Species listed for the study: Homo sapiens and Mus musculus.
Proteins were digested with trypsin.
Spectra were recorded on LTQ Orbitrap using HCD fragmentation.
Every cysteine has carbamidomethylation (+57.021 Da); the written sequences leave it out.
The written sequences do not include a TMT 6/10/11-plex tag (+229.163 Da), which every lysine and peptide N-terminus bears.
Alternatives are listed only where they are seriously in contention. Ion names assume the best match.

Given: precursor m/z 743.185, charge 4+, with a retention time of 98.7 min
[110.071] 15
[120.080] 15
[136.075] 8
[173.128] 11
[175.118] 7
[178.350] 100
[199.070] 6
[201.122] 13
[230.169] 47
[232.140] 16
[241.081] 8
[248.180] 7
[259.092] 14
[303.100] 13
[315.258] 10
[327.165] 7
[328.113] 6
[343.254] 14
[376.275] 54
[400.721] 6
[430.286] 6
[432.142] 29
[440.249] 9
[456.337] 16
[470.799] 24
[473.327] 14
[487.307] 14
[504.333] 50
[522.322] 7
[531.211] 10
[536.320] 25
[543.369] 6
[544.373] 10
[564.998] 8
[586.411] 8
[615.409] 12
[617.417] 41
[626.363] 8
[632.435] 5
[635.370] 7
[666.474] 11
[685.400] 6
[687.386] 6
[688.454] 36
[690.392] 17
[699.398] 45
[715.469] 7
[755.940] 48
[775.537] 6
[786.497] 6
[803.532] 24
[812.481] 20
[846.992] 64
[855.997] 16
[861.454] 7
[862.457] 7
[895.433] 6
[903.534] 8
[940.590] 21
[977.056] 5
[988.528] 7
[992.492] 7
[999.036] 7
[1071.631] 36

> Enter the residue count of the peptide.
It contains 22 residues.

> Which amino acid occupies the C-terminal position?
K (lysine).

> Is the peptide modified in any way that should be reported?
Negative.

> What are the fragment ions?
376.275 y1
504.333 y2
617.417 y3
688.454 y4
343.254 b1
456.337 b2
666.474 b4
803.532 b5
940.590 b6
470.799 b6++
1071.631 b7
536.320 b7++
635.370 b9++
699.398 b10++
755.940 b11++
812.481 b12++
855.997 b13++
977.056 b15++
487.307 y2-NH3
626.363 b9-H2O++
690.392 b10-H2O++
846.992 b13-H2O++
903.534 b14-H2O++
315.258 a1
775.537 a5
173.128 internal LS-CO
201.122 internal LS
241.081 internal EE-H2O
259.092 internal EE
327.165 internal PTQ
440.249 internal PTQL
110.071 imm H
230.169 intact tag

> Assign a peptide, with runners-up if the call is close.
LLPLHHMPTQLLSIEESLALQK (confidence 0.99)